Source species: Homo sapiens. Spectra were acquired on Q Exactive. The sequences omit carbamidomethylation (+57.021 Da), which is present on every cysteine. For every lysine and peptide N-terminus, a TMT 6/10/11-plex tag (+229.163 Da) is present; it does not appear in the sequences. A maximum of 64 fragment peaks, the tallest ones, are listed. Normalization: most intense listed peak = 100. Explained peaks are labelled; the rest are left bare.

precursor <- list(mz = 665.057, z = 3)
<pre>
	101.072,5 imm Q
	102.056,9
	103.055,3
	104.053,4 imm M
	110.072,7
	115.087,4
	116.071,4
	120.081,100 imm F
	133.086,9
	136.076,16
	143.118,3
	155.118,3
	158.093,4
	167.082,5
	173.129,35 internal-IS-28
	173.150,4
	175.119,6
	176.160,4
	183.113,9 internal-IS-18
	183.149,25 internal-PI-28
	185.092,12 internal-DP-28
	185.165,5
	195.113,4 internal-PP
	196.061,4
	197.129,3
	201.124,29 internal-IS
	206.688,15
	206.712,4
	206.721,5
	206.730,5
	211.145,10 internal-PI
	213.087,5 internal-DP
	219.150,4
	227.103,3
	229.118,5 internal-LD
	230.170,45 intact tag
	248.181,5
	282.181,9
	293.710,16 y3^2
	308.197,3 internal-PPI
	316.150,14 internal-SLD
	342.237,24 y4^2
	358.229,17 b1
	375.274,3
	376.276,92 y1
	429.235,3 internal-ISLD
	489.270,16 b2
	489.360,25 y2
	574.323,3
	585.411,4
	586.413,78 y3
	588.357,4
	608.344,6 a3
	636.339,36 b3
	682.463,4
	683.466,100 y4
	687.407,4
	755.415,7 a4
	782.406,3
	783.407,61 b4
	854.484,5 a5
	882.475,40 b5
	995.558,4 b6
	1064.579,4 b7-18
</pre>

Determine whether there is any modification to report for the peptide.
Negative.

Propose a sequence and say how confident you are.
QMFFVISLDPPIK
Reliability: almost certain, 99%

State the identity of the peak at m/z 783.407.
The ion b4 gives the peak at m/z 783.407; it corresponds to the first 4 residues (QMFF), charge 1+.

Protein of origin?
FACT complex subunit SSRP1 (SSRP1, Q08945), residues 252 to 264.

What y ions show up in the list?
y1, y2, y3 and y4.

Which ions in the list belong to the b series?
b1, b2, b3, b4, b5 and b6.